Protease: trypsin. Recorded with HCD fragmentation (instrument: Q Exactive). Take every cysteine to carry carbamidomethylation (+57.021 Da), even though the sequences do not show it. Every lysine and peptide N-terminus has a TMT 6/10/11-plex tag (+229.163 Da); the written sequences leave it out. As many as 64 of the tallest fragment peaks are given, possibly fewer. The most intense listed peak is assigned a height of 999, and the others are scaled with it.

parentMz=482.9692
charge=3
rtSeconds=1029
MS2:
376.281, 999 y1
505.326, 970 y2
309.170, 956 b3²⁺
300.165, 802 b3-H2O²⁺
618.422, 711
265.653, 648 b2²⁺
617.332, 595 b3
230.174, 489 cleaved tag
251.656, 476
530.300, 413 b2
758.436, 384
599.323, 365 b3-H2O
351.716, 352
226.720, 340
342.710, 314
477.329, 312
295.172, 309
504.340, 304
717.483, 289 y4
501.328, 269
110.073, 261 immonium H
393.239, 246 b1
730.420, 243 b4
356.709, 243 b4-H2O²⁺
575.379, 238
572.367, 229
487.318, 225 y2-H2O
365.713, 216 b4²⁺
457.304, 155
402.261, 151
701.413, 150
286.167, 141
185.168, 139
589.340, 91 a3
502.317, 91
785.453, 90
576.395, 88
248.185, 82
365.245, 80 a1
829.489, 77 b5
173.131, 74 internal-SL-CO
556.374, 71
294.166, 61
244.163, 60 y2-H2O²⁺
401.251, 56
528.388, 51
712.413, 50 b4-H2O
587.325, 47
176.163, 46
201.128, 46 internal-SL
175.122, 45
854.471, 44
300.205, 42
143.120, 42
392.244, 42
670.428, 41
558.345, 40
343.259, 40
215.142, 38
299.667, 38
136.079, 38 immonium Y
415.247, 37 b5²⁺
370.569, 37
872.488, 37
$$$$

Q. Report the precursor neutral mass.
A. From (m/z − 1.00728) × 3 we get 1445.886 Da.

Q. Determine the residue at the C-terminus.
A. It is lysine (K).

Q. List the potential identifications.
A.
1. YHSLVIEK [confident]

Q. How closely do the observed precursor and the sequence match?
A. Theory gives m/z 482.9622; the error is then +14.5 ppm.

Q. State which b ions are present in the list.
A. b1, b2, b3, b4 and b5.